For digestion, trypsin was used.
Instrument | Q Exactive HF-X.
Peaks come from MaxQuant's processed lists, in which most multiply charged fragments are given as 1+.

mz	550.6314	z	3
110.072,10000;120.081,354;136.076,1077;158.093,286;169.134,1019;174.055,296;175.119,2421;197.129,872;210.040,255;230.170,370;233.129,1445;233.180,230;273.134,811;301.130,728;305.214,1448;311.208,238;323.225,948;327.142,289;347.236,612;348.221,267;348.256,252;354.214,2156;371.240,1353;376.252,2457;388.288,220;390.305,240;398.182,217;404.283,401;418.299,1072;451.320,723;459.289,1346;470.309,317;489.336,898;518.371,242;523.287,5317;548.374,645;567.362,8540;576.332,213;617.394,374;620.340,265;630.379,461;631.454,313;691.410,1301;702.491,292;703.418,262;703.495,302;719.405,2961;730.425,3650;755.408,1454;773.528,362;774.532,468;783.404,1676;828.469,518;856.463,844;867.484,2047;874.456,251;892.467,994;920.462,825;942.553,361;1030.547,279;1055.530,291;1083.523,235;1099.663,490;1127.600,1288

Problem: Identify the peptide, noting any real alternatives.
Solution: (+304.21)-AM(+15.99)PYHYPVPVR, 99%

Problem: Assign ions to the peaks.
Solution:
110.072 imm(H)
136.076 imm(Y)
158.093 y1-NH3
169.134 int(PV-CO)
175.119 y1
197.129 int(PV)
273.134 int(YH-CO)
301.130 int(YH)
305.214 whole tag
348.256 a1
354.214 y3-NH3
371.240 y3
376.252 b1
398.182 int(PYH)
459.289 b2-CH4SO
470.309 y4
523.287 b2
567.362 y5
620.340 b3
719.405 b4-CH4SO
730.425 y6
755.408 a4
783.404 b4
856.463 b5-CH4SO
867.484 y7
892.467 a5
920.462 b5
1030.547 y8
1055.530 a6
1083.523 b6
1127.600 y9

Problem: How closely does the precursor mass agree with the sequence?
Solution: Using the theoretical m/z of 550.6313, one obtains an error of +0.2 ppm.

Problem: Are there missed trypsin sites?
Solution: The peptide contains none.

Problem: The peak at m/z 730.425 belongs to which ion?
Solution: Assignment for m/z 730.425: y6, i.e. the last 6 residues (YPVPVR), charge 1+.

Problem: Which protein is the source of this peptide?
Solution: NADH dehydrogenase [ubiquinone] 1 alpha subcomplex subunit 3 (NDUFA3, A0A9F2R8A3), residues 50 to 60.